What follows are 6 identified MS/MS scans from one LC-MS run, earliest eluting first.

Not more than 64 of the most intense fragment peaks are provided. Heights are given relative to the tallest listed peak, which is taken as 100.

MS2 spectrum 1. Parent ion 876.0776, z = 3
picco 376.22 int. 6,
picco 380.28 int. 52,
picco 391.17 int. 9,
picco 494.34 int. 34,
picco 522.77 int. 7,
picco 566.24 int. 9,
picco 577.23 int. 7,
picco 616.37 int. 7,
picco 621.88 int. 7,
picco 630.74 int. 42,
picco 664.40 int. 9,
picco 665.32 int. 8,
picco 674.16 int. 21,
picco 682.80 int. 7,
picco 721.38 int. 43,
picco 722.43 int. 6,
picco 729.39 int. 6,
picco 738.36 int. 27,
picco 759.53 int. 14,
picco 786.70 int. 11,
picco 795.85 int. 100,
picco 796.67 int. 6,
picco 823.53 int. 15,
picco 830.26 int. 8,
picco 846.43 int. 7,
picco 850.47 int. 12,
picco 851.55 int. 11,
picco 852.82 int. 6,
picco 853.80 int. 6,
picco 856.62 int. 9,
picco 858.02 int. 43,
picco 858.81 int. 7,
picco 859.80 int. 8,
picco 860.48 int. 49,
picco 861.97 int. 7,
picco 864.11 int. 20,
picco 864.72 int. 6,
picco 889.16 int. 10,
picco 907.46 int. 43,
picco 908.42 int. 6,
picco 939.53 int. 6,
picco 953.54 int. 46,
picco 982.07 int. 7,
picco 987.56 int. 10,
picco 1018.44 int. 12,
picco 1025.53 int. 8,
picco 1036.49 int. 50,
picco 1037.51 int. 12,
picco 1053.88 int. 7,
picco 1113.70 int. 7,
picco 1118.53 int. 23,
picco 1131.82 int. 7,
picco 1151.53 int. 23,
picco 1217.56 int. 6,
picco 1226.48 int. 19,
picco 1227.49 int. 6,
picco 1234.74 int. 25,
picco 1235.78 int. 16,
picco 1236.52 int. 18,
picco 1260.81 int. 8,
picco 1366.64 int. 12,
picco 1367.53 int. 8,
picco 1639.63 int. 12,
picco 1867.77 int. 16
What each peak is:
b3++	380.28
y3	391.17
b5++	494.34
b7++	566.24
y5	577.23
b8++	630.74
y6	664.40
y7	721.38
y7 iso1	722.43
b10-H2O++	729.39
b10++	738.36
b3	759.53
b11++	795.85
y8	850.47
b12++	860.48
b13++	889.16
y9	907.46
y9 iso1	908.42
b14++	953.54
b15++	982.07
b5	987.56
y10-H2O	1018.44
b16++	1025.53
y10	1036.49
y10 iso1	1037.51
b7-H2O	1113.70
b18++	1118.53
b7	1131.82
y11	1151.53
b20-H2O++	1217.56
b20++	1226.48
b8	1260.81
y13	1366.64
y13 iso1	1367.53
y16	1639.63
y18	1867.77
ID: (tmt)-K(tmt)GDVEGSQ(deam)SQDEGEGSGESER
Certainty: very likely
Alternatives: (tmt)-K(tmt)GDVEGSQSQ(deam)DEGEGSGESER (long shot)
Same sequence; the site is what is uncertain.
Chemical formula: C98[13C]8H170N28[15N]2O47
Precursor error: +2.5 ppm
Bond coverage: 13 of 20

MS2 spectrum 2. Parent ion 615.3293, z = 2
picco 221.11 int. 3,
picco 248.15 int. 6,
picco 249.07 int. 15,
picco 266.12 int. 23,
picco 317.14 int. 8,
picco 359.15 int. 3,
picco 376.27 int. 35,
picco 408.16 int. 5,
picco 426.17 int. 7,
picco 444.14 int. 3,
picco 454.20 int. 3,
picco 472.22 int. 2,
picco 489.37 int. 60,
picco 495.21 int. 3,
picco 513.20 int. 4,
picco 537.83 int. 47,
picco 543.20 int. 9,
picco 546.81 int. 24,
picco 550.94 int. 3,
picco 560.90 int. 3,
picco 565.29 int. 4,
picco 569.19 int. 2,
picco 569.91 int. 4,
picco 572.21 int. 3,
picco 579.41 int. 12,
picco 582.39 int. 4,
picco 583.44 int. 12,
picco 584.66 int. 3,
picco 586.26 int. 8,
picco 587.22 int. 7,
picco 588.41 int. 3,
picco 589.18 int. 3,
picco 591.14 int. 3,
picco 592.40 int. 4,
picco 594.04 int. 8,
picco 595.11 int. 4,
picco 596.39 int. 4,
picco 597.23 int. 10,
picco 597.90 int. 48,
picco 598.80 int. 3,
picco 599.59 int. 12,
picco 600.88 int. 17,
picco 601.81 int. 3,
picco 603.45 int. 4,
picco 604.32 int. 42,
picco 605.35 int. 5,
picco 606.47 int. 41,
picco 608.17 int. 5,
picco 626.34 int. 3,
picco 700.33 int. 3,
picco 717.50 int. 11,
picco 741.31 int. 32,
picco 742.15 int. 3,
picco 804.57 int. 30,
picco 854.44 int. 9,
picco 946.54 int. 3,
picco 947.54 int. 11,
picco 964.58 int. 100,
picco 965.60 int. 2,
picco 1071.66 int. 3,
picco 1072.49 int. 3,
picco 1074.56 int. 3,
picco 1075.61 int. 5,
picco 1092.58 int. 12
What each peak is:
b2-H2O	248.15
b2-NH3	249.07
b2	266.12
y1	376.27
b3-H2O	408.16
b3	426.17
y2	489.37
b4-H2O	495.21
b4	513.20
y7-H2O++	537.83
y7++	546.81
y3	604.32
y3 iso1	605.35
precursor-H2O++	606.47
b5	626.34
y4	717.50
b6	741.31
b6 iso1	742.15
y5	804.57
b7	854.44
y6-H2O	946.54
y6-NH3	947.54
y6	964.58
y6 iso1	965.60
y7-H2O	1074.56
y7-NH3	1075.61
y7	1092.58
ID: HQC(cam)SIDLK(tmt)
Certainty: near certain
Chemical formula: C49[13C]4H89N14[15N]O16S
Precursor error: +0.3 ppm
Bond coverage: 7 of 7

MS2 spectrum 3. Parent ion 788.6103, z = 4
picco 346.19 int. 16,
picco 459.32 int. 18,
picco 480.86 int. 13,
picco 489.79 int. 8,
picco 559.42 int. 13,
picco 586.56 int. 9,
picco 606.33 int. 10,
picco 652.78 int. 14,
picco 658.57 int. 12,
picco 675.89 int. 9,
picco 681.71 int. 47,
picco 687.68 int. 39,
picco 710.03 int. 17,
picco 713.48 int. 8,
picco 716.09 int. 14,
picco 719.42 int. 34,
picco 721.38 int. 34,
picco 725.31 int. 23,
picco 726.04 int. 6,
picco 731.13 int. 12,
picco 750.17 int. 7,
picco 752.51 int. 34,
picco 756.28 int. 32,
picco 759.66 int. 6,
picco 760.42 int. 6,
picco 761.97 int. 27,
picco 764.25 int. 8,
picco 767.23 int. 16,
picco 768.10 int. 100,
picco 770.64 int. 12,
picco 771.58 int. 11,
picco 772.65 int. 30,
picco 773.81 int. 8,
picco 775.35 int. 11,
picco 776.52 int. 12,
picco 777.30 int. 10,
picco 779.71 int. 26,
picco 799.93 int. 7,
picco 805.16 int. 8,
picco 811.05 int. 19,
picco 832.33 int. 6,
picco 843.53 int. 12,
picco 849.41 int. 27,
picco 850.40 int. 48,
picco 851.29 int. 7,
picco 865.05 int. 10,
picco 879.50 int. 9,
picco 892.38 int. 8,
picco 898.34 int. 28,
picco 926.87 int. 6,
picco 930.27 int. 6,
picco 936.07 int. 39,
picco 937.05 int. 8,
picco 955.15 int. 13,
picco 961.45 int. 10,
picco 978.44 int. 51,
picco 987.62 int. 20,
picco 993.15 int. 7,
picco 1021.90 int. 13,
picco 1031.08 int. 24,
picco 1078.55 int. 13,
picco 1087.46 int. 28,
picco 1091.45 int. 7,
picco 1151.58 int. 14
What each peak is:
y3	346.19
y4	459.32
y8++	489.79
y5	606.33
b10++ or b16-H2O+++	681.71
b16+++	687.68
y6	721.38
y19+++	759.66
b18+++	768.10
y7-H2O	832.33
y7	850.40
y7 iso1	851.29
b13++	879.50
y8-NH3	961.45
y8	978.44
b15++	987.62
b16++	1031.08
b17-H2O++	1078.55
b17++	1087.46
y9	1091.45
b18++	1151.58
ID: LTDTSK(tmt)DEENHEESESLQEDM(ox)LGNR
Certainty: near certain
Chemical formula: C123[13C]4H204N35[15N]O55S
Precursor error: +0.7 ppm
Bond coverage: 10 of 24

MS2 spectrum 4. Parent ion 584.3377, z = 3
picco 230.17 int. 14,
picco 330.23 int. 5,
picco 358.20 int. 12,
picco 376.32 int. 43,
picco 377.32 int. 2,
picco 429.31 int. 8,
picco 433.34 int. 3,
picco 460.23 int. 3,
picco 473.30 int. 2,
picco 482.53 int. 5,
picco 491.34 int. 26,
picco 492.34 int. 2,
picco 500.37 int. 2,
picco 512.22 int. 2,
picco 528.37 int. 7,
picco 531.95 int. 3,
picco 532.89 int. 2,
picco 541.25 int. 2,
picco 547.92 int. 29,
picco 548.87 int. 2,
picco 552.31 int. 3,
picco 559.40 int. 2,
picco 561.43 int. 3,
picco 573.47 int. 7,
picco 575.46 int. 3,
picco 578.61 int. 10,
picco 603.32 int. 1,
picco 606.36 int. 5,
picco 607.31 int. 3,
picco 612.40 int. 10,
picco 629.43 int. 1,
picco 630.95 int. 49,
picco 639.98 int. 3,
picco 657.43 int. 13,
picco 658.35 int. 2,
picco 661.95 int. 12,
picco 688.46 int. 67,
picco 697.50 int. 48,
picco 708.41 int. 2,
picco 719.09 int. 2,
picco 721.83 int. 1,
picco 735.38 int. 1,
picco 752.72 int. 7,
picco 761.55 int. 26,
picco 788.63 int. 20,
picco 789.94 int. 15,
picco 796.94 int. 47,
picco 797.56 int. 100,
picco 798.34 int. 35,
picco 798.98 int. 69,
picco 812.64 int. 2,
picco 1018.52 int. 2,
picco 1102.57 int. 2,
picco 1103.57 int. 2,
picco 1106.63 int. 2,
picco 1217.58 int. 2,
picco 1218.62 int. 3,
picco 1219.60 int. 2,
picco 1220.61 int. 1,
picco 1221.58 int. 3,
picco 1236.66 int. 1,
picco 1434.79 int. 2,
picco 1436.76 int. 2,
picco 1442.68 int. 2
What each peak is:
a1	330.23
b1	358.20
y1	376.32
y1 iso1	377.32
b2	429.31
y4++	482.53
y2	491.34
y2 iso1	492.34
b3	528.37
y5++	547.92
b6++	573.47
precursor-H2O+++	578.61
y3	606.36
y6++	612.40
b7++	630.95
b4	657.43
b4 iso1	658.35
y7++	661.95
b8++	688.46
y8++	697.50
b5	788.63
ID: (tmt)-QAVEMK(tmt)N(deam)DK(tmt)
Certainty: near certain
Chemical formula: C67[13C]12H134N15[15N]3O23S
Precursor error: +0.5 ppm
Bond coverage: 8 of 8

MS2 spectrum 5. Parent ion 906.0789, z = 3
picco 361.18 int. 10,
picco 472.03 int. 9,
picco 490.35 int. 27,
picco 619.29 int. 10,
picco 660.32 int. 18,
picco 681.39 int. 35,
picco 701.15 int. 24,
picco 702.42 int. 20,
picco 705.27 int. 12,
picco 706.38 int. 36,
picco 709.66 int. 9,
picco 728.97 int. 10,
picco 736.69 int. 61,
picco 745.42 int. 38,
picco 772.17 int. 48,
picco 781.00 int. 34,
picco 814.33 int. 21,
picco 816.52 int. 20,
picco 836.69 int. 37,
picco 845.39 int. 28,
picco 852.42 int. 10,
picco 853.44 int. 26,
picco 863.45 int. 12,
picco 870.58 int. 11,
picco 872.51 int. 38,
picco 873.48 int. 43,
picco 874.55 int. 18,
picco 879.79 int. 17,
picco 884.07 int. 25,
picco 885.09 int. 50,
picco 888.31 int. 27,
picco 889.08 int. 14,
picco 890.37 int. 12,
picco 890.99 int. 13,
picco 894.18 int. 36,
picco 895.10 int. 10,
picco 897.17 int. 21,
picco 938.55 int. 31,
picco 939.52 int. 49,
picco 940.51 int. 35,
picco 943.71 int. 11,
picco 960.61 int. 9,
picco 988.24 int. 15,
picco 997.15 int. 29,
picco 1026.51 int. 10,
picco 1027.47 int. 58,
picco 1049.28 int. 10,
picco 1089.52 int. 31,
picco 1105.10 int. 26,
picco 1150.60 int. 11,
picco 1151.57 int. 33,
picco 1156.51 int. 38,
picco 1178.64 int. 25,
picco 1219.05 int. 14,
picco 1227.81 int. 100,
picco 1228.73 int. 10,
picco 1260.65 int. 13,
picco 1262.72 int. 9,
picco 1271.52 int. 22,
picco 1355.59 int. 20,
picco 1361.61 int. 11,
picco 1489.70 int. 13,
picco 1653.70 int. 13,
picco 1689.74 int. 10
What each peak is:
y3	361.18
y4	490.35
y5	619.29
b12++	681.39
b5	702.42
y6	706.38
y14++	728.97
b14++	745.42
b15-H2O++	772.17
b15++	781.00
y16++	814.33
b6	816.52
b16-H2O++	836.69
b16++	845.39
y7	853.44
y8	940.51
b8	960.61
b19-H2O++	997.15
y9	1027.47
b9	1089.52
b21-H2O++	1105.10
y10	1156.51
b22++	1178.64
b23-H2O++	1219.05
b23++ or y11	1227.81
b11	1260.65
b24-H2O++	1262.72
b24++	1271.52
y13	1355.59
b12	1361.61
b14	1489.70
b16	1689.74
ID: (tmt)-AADSQNSGEGNTGAAESSFSQ(deam)EVSR
Certainty: near certain
Chemical formula: C105[13C]4H171N32[15N]O48
Precursor error: +3.3 ppm
Bond coverage: 16 of 24

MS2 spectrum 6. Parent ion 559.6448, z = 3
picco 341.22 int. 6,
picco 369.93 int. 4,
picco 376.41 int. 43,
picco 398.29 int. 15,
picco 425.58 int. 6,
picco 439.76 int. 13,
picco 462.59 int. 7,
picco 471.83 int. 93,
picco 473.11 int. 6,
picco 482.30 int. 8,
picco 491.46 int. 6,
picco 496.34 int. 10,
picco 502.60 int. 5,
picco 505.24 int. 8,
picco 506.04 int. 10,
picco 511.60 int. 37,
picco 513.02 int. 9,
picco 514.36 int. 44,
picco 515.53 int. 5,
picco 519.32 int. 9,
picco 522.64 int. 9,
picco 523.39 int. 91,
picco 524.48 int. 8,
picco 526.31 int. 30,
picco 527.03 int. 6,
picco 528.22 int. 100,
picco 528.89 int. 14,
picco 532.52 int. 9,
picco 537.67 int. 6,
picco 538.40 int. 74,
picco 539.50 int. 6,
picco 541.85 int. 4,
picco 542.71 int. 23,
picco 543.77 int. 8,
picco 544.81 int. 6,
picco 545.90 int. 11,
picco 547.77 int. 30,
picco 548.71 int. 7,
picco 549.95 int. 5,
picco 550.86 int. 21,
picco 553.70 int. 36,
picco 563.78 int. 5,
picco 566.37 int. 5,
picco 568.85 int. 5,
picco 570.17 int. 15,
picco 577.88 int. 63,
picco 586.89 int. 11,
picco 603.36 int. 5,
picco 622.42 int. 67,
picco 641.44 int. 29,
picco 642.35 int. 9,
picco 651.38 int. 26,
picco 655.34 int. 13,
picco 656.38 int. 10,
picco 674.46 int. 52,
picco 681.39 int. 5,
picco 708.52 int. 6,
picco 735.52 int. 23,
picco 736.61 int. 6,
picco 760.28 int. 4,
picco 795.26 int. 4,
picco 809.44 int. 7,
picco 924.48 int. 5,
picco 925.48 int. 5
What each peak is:
b6++	369.93
y1	376.41
b7++	398.29
b8++	471.83
b9-H2O++	519.32
y2	523.39
y2 iso1	524.48
b9++	528.22
precursor-H2O+++	553.70
b4	566.37
b10++	577.88
y3	622.42
b11++	651.38
b5	681.39
y4	735.52
y4 iso1	736.61
b8-H2O	924.48
ID: (tmt)-AAGHDGGM(ox)IVFK(tmt)
Certainty: near certain
Chemical formula: C69[13C]8H123N17[15N]2O20S
Precursor error: +0.2 ppm
Bond coverage: 8 of 11

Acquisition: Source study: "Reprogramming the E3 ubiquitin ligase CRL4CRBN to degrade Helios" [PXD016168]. Sample organism: Homo sapiens. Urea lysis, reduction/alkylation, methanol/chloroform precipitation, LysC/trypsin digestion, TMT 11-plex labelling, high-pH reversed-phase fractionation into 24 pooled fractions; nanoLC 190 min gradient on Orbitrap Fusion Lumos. Conditions of this sample: run type: fraction series; strain: Jurkat; material: cells; health: T-cell acute lymphoblastic leukemia cell line; time: 4 hours; tmt channels: vehicle (DMSO) x3, ALV1 1 µM, ALV2 1 µM; fraction: 9. Protein digestion was performed with trypsin. Run on Orbitrap Fusion Lumos, fragmented with CID. Fragment m/z values are accurate only to about 0.5.